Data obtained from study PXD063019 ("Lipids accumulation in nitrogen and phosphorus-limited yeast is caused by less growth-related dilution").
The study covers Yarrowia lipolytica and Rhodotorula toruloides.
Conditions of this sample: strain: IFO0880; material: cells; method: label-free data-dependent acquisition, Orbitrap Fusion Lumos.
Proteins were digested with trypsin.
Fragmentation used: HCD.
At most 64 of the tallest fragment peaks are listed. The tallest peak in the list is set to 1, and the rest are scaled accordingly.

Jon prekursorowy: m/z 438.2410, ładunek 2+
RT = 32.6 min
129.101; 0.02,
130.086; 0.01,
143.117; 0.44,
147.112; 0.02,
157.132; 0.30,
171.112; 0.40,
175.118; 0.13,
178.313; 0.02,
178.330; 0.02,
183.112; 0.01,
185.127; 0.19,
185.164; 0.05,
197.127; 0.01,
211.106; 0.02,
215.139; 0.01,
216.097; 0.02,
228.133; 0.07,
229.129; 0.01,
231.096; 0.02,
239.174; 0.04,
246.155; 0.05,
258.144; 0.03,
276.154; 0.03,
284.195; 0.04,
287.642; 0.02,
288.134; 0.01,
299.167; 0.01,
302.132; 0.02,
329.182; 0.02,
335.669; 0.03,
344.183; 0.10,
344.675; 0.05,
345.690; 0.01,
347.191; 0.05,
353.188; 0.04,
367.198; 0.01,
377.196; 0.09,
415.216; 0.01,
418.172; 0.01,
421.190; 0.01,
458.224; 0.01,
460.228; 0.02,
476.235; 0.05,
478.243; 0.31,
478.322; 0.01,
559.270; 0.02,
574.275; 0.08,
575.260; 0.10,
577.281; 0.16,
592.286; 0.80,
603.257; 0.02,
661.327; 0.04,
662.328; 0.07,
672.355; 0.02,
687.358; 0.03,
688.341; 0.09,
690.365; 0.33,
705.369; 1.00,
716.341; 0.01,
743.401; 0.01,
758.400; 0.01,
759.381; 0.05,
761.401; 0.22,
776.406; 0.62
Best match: VALNTMAR (firm)
Modifications: none
Precursor error: -2.3 ppm
Matched intensity: 78%
Observed mass: 874.467 Da
Peak labels:
ion	m/z
y(1) +R	175.118
y(2) +A	246.155
y(3) +M	377.196
y(4) +T	478.243
y(5) +N	592.286
y(6) +L	705.369
y(6)^2	353.188
y(7) +A	776.406
b(2) +VA	171.112
b(3) +L	284.195
y(2)-NH3	229.129
y(4)-H2O	460.228
y(5)-H2O	574.275
y(5)-NH3	575.260
y(5)-H2O^2	287.642
y(5)-NH3^2	288.134
y(6)-H2O	687.358
y(6)-NH3	688.341
y(6)-H2O^2	344.183
y(6)-NH3^2	344.675
y(7)-H2O	758.400
y(7)-NH3	759.381
a(2)	143.117
internal AL-CO	157.132
internal AL	185.127
internal NT	216.097
internal LN	228.133
internal LNT	329.182
internal NTMA	418.172